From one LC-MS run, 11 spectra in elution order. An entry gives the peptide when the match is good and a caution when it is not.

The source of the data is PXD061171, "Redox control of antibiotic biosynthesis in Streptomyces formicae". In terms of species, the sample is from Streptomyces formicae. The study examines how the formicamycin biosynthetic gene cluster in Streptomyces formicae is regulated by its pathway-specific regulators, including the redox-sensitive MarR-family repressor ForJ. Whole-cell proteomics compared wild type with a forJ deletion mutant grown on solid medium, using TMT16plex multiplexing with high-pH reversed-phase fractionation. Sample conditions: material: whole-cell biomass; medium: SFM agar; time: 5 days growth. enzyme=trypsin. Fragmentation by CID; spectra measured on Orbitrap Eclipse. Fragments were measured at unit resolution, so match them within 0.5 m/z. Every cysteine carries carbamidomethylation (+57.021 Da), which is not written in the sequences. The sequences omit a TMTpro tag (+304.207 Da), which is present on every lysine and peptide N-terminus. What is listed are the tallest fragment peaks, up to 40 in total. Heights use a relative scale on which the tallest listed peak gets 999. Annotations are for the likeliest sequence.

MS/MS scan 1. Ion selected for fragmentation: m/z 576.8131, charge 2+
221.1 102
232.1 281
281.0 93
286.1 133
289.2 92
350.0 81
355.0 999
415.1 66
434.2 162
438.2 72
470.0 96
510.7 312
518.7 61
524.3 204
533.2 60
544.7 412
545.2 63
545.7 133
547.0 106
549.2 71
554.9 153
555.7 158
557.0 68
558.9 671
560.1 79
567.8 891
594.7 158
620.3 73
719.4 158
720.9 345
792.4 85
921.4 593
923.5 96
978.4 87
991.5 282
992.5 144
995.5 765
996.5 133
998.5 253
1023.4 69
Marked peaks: 232.1 [y2]; 533.2 [y5]; 719.4 [y7]; 434.2 [b1]; 620.3 [b3]; 792.4 [b5]; 921.4 [b6]; 978.4 [b7]; 415.1 [y4-NH3]; 567.8 [p-H2O++]
Candidate: ESVTAEGR, very strong, 99%

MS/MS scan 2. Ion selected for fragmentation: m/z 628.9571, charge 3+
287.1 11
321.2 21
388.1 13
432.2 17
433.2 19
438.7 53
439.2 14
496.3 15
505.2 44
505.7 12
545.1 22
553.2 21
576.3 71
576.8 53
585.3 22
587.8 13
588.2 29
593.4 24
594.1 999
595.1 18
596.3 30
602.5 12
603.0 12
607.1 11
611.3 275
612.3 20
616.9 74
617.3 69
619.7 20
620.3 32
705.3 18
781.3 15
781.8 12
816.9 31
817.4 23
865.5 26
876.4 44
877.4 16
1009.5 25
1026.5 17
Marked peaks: 876.4 [y8]; 438.7 [y8++]; 594.1 [b2]; 1009.5 [b7]; 505.2 [b7++]; 576.3 [b2-H2O]; 595.1 [b2 isotope]; 877.4 [y8 isotope]
Candidate: CEAADGTPTTGDETR, weak, 60%

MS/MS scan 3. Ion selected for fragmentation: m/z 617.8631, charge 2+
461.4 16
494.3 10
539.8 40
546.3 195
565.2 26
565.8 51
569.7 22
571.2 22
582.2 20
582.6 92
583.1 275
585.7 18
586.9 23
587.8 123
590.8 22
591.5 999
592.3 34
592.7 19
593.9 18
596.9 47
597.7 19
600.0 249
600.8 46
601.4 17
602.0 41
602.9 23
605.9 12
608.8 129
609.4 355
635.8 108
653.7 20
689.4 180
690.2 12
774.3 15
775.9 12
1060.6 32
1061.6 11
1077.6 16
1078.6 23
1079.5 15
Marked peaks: 689.4 [b3]; 1060.6 [b7]; 546.3 [y5 or a2]; 608.8 [p-H2O++]; 690.2 [b3 isotope]; 1061.6 [b7 isotope]
Candidate: RIDVANSR, strong, 90%

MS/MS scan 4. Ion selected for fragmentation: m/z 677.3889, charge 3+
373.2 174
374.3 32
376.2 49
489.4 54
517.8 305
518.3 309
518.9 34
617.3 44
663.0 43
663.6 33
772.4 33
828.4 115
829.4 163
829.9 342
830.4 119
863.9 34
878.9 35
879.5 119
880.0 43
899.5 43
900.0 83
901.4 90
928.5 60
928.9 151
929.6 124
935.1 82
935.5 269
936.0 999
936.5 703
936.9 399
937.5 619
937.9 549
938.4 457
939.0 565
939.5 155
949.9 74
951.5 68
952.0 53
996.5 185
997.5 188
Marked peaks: 373.2 [y3]; 518.3 [y6++]; 828.4 [y11++]; 376.2 [b1]; 489.4 [b2]; 617.3 [b3]; 996.5 [b6]; 829.9 [b9++]; 879.5 [b10++]; 928.9 [b11++]; 374.3 [y3 isotope]
Candidate: AIQTYDNKDVVR, strong, 90%

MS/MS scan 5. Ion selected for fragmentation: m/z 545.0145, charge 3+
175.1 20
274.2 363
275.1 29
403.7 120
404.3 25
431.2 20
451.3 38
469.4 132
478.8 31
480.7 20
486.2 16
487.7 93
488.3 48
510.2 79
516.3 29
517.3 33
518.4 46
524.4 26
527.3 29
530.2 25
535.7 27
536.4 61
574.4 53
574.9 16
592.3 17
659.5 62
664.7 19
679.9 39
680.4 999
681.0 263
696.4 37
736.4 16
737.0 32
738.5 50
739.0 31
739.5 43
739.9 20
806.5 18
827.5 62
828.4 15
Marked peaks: 175.1 [y1]; 274.2 [y2]; 486.2 [y4]; 696.4 [y6]; 469.4 [b3++]; 574.4 [b5++]; 680.4 [b7++]; 403.7 [b2-H2O++]
Candidate: KSIPIPDVR, very strong, 98%

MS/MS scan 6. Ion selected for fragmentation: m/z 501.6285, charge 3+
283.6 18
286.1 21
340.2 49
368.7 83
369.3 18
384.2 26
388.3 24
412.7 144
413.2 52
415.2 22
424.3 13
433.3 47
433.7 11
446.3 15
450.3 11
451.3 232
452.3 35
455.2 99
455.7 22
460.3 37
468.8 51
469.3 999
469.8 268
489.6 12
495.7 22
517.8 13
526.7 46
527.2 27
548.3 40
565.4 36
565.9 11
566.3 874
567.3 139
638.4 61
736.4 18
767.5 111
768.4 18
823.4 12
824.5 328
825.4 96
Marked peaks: 451.3 [y1]; 566.3 [y2]; 340.2 [y3++]; 368.7 [y4++]; 452.3 [b1]; 638.4 [b3]; 767.5 [b4]; 384.2 [b4++]; 824.5 [b5]; 412.7 [b5++]; 469.3 [b6++]; 548.3 [y2-H2O]; 460.3 [b6-H2O++]; 567.3 [y2 isotope]; 768.4 [b4 isotope]; 825.4 [b5 isotope]
Candidate: FSVEGIDK, very strong, 99%

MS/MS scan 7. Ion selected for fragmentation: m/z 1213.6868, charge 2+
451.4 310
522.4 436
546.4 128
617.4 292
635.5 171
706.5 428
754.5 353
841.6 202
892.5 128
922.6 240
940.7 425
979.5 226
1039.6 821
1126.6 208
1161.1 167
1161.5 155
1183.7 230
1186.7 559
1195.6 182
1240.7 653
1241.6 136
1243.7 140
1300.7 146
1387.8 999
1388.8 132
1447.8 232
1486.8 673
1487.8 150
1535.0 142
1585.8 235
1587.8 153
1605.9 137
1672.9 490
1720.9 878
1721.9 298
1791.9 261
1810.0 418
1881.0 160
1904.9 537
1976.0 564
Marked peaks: 451.4 [y1]; 522.4 [y2]; 635.5 [y3]; 706.5 [y4]; 892.5 [y6]; 979.5 [y7]; 1126.6 [y8]; 1183.7 [y9]; 1240.7 [y10]; 1387.8 [y11]; 1486.8 [y12]; 1585.8 [y13]; 1672.9 [y14]; 1810.0 [y15]; 1881.0 [y16]; 546.4 [b3]; 617.4 [b4]; 754.5 [b5]; 841.6 [b6]; 940.7 [b7]; 1039.6 [b8]; 1186.7 [b9]; 1243.7 [b10]; 1300.7 [b11]; 1447.8 [b12]; 1535.0 [b13]; 1605.9 [b14]; 1720.9 [b15]; 1791.9 [b16]; 1904.9 [b17]; 1976.0 [b18]; 922.6 [b7-H2O]; 1587.8 [b14-H2O]; 1241.6 [y10 isotope]; 1388.8 [y11 isotope]; 1487.8 [y12 isotope]; 1721.9 [b15 isotope]
Candidate: IGAAHSVVFGGFSADAIAK, very strong, 99%

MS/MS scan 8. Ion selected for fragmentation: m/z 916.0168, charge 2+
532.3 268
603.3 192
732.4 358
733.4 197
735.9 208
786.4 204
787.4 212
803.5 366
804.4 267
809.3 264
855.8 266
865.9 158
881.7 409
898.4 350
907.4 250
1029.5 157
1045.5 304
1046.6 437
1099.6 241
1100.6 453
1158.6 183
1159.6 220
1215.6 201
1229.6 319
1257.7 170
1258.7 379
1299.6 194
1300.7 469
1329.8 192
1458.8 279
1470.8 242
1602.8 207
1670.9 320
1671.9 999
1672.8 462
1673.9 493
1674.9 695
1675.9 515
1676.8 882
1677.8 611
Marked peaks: 786.4 [y7]; 1099.6 [y10]; 1299.6 [y12]; 735.9 [y14++]; 532.3 [b3]; 603.3 [b4]; 732.4 [b5]; 803.5 [b6]; 1045.5 [b8]; 1158.6 [b9]; 1257.7 [b10]; 898.4 [b7-H2O or y8-NH3]; 733.4 [b5 isotope]
Candidate: GGLAEALELVAEAQR, very strong, 99%

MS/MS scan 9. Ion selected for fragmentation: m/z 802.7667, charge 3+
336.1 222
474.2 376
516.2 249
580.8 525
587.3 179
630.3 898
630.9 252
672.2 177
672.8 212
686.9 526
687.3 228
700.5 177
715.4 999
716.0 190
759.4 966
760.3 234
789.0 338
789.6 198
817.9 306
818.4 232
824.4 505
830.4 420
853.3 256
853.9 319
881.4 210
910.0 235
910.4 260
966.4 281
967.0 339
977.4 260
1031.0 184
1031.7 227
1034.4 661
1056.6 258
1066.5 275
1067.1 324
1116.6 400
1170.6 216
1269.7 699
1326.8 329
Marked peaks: 759.4 [y7]; 830.4 [y8]; 977.4 [y9]; 1034.4 [y10]; 1031.7 [b8]; 630.3 [b10++]; 686.9 [b11++]; 715.4 [b12++]; 789.0 [b13++]; 824.4 [b14++]; 1066.5 [b19++]; 1116.6 [b20++]; 760.3 [y7 isotope]
Candidate: GGTVELGLEVLGFAPVDGDTR, strong, 90%

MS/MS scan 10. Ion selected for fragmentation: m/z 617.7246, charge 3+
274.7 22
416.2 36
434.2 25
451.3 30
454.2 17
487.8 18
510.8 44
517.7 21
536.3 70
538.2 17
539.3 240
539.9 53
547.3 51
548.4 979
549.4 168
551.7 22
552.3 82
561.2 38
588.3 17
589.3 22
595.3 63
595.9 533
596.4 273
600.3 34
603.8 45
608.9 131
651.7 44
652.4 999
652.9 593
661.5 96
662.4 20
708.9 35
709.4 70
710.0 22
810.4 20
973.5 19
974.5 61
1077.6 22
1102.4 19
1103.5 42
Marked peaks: 451.3 [y1]; 548.4 [y2]; 274.7 [y2++]; 661.5 [y3]; 416.2 [y5++]; 510.8 [b7++]; 1077.6 [b8]; 539.3 [b8++]; 595.9 [b9++]; 652.4 [b10++]; 434.2 [y1-NH3]; 549.4 [y2 isotope]; 662.4 [y3 isotope]
Candidate: GLVDFALGIIPK, strong, 90%

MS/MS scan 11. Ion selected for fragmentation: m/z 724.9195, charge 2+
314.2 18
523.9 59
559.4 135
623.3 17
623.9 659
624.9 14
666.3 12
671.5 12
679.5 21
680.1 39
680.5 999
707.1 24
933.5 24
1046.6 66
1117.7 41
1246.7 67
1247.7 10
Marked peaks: 933.5 [b5]; 1046.6 [b6]; 1117.7 [b7]; 559.4 [b7++]; 1246.7 [b8]; 314.2 [y3-H2O]; 1247.7 [b8 isotope]
Candidate: ILTDWLAELA, strong, 90%